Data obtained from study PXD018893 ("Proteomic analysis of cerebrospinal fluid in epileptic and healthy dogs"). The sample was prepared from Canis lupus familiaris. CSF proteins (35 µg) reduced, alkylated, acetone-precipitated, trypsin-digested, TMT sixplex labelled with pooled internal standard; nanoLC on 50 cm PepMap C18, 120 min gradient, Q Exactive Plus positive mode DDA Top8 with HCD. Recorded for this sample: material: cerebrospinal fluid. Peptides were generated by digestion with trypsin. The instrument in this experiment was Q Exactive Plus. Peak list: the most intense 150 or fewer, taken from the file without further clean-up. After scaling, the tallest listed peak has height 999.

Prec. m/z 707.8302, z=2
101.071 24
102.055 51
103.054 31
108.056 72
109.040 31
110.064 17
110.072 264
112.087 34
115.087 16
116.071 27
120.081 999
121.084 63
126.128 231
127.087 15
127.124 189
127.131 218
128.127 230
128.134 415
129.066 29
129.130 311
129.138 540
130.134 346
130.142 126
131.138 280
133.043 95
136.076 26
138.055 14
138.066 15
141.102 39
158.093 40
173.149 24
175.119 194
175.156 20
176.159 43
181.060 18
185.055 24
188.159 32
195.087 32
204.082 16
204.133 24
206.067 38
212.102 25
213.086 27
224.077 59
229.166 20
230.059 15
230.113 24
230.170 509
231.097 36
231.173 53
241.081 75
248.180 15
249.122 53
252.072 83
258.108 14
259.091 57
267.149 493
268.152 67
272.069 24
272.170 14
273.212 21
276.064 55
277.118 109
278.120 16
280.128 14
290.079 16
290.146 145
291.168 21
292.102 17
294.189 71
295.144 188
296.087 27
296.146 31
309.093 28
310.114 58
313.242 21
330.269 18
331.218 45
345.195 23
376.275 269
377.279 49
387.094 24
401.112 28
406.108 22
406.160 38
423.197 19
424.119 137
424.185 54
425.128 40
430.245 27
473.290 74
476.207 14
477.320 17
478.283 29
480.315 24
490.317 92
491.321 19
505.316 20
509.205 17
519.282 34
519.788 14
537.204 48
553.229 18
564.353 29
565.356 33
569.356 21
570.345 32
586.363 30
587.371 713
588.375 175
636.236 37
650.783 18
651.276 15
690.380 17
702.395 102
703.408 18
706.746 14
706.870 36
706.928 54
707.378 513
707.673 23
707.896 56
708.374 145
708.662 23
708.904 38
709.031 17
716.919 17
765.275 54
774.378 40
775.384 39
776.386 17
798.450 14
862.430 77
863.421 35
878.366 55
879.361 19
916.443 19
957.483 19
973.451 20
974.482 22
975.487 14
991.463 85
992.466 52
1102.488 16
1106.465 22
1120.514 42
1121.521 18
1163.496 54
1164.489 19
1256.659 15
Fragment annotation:
F immonium: 120.081
y3: 587.371
tag reporter: 129.138
whole tag: 230.170
a2: 267.149
tag reporter: 128.134
tag reporter: 130.134
tag reporter: 129.130
tag reporter: 131.138
y1: 376.275
tag reporter: 126.128
tag reporter: 128.127
tag reporter: 127.131
tag reporter: 127.124
b2: 295.144
y3 iso1: 588.375
tag reporter: 130.142
int. FE: 277.118
y4: 702.395
C(cam) immonium: 133.043
y2: 490.317
y6: 991.463
y5: 862.430
int. EE-18: 241.081
y2-17: 473.290
a2 iso1: 268.152
F immonium iso1: 121.084
int. EE: 259.091
int. C(+57.02)D: 276.064
b3: 424.185
int. FE-28: 249.122
whole tag iso1: 231.173
y6 iso1: 992.466
E immonium: 102.055
y1 iso1: 377.279
y7: 1120.514
int. FEE: 406.160
int. EE-28: 231.097
y3-17: 570.345
b2 iso1: 296.146
int. DP: 213.086
int. PN: 212.102
int. EC(+57.02)-18: 272.069
y3-18: 569.356
y6-18: 973.451
y2 iso1: 491.321
b4: 553.229
y7 iso1: 1121.521
int. FE iso1: 278.120
int. EC(+57.02): 290.079
Matches:
1. FFEEC(+57.02)DPNK(+229.16) (confidence 99%)
Modifications: carbamidomethylation on C5 and a TMT 6/10/11-plex tag on K9
Monoisotopic mass: 1413.6438 Da
Bond coverage: 7 of 8
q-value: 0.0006
Species: Canis lupus
Precursor neutral mass: 1413.646 Da